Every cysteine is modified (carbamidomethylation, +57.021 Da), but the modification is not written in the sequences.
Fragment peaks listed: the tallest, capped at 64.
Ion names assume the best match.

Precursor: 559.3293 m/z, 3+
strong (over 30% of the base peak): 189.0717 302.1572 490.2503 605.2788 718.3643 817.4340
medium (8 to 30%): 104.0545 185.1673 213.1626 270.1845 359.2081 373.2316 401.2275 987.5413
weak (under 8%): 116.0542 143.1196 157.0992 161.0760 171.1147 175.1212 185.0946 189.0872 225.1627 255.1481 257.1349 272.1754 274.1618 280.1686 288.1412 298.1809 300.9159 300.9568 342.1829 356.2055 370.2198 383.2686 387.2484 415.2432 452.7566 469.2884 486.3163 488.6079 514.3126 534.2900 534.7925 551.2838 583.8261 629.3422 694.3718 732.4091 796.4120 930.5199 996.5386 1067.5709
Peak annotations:
175.1212 → y1
796.4120 → y6
996.5386 → y8
1067.5709 → y9
534.2900 → y9++
583.8261 → y10++
732.4091 → y13++
488.6079 → y13+++
213.1626 → b2
185.1673 → a2
534.7925 → y9++ isotope
Proposed peptides:
#1 IVPSIVASINQHLER, probability 90%
Modified residues: none; Calculated monoisotopic mass: 1674.9417 Da; Intensity explained: 8%; Bond coverage: 6 of 14; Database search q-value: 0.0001; Protein match: Glucokinase (RAK27_06255, A0AAW9JSJ6); Residues: 43-57; Observed mass: 1674.966 Da; Stretches of unproven order: I1-V2, P3-I5, S8-I9, N10-E14
Apparently also in the isolation window: MGLVLDMSPR, charge 2, m/z 559.80; its peaks: b2 189.0717, y2 272.1754, b3 302.1572, y3 359.2081, b4 401.2275, y4 490.2503, b5 514.3126, y5 605.2788, b6 629.3422, y6 718.3643, y7 817.4340, y8 930.5199, y9 987.5413

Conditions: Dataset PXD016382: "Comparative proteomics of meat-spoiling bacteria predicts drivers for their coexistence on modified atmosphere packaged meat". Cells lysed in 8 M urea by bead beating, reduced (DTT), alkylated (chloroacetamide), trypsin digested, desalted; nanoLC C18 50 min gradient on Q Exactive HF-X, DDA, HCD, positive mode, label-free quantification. Sample details: material: bacterial cells; medium: meat simulation medium; time: exponential growth phase. The protease here was trypsin. The peptide ions were fragmented by HCD; the mass spectrometer was Q Exactive HF-X.